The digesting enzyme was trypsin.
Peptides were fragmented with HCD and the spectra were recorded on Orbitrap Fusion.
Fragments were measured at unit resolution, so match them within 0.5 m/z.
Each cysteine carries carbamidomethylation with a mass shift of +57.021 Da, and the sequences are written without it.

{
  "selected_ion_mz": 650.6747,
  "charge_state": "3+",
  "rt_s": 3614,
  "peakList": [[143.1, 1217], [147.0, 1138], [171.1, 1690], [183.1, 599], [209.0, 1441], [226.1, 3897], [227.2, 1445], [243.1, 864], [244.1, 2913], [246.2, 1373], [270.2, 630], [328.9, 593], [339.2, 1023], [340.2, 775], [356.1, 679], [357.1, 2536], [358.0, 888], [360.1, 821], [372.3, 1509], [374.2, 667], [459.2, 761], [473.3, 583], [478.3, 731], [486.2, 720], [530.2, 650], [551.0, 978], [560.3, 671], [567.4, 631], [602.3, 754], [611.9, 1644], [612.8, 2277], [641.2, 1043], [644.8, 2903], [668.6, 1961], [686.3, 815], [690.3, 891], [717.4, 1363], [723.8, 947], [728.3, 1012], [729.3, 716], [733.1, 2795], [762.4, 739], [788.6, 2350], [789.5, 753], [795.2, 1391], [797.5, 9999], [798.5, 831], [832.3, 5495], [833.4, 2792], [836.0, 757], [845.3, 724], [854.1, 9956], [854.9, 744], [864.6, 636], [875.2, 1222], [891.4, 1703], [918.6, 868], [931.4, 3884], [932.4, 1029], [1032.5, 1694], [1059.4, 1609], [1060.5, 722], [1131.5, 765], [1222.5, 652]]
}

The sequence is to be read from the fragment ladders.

Since the precursor at m/z 650.6747 has charge 3+, its neutral mass is 1949.002 Da.

Take water plus a proton (19.018) as the start and read the y series from the C-terminus:
y1 147.0: +128.0 = K/Q
y2 246.2: +99.2 = V
y3 374.2: +128.0 = K/Q
y4 473.3: +99.1 = V
y5 602.3: +129.0 = E
y6 717.4: +115.1 = D
y7 832.3: +114.9 = D
y8 931.4: +99.1 = V
y9 1059.4: +128.0 = K/Q
y10 1222.5: +163.1 = Y
MH+ minus the last y ion: 727.5 = residues not identified by this step

b ladder from the N-terminus, baseline proton = 1.007:
b2 244.1: +243.1 = possibly D + K/Q, or E + N, or G + W, or R + S
b3 357.1: +113.0 = L/I
b4 486.2: +129.1 = E
b6 728.3: +242.1 = possibly E + L/I, or K/Q + N
b7 891.4: +163.1 = Y

So far the sequence reads [243.1]LE[242.1]Y(K/Q)VDDEV(K/Q)V(K/Q), with masses in place of the unread parts. L = Leu or Ile.

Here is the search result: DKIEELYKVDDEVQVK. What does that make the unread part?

243.1 Da is DK, whose residues add up to 243.122.
242.1 Da is EL, whose residues add up to 242.127.
Total: 1948.999 Da calculated, 1949.002 Da from the precursor.

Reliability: confident, 99%
Ion assignments: 147.0 = y1 +K; 246.2 = y2 +V; 374.2 = y3 +Q; 473.3 = y4 +V; 602.3 = y5 +E; 717.4 = y6 +D; 832.3 = y7 +D; 931.4 = y8 +V; 1059.4 = y9 +K; 530.2 = y9 2+; 1222.5 = y10 +Y; 611.9 = y10 2+; 668.6 = y11 2+ +L; 733.1 = y12 2+ +E; 797.5 = y13 2+ +E; 854.1 = y14 2+ +I; 244.1 = b2 +DK; 357.1 = b3 +I; 486.2 = b4 +E; 728.3 = b6 +EL; 891.4 = b7 +Y; 560.3 = b9 2+ +KV; 226.1 = b2-H2O; 339.2 = b3-H2O; 551.0 = b9-H2O 2+; 788.6 = y13-H2O 2+ or b13 2+; 644.8 = prec-H2O 3+; 358.0 = b3 13C; 833.4 = y7 13C; 932.4 = y8 13C; 1060.5 = y9 13C